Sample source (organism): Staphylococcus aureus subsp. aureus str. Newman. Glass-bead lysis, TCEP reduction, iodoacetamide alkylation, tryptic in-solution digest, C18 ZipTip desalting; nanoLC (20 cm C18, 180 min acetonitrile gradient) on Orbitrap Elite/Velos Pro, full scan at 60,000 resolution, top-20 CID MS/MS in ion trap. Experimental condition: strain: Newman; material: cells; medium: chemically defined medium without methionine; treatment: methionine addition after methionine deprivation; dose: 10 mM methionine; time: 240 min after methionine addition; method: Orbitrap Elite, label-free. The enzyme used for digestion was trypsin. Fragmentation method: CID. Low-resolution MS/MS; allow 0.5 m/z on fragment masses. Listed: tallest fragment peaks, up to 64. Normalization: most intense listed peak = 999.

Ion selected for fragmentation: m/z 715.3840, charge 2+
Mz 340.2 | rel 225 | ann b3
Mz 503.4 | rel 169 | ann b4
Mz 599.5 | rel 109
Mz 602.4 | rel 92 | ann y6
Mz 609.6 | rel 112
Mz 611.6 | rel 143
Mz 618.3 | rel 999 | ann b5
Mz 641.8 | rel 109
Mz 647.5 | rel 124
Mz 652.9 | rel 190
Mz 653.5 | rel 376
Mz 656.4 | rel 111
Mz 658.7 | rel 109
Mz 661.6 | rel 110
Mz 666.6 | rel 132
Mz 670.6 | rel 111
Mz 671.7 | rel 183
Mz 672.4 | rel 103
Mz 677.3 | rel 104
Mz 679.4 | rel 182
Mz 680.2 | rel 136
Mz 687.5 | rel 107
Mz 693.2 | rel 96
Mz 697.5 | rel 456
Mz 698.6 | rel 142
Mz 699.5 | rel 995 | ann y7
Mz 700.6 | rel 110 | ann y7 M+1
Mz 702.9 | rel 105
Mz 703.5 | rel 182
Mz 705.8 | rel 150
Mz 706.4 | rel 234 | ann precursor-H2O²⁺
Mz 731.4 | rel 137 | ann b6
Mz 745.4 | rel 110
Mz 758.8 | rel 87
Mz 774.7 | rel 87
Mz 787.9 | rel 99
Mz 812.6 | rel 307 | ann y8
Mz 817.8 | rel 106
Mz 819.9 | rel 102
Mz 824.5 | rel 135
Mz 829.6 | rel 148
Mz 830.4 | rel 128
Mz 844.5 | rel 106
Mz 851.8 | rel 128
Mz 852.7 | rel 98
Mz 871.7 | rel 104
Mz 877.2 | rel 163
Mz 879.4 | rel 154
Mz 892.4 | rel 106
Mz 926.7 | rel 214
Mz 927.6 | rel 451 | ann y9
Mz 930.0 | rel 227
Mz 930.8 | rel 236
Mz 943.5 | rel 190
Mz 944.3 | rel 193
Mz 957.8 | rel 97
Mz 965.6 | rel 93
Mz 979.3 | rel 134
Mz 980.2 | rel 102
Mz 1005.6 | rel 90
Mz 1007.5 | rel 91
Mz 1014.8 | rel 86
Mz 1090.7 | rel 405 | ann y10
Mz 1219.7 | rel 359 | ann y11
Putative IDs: {"[Delta:H(2)C(2)]-LAEYDIPAEVVGK": 0.80}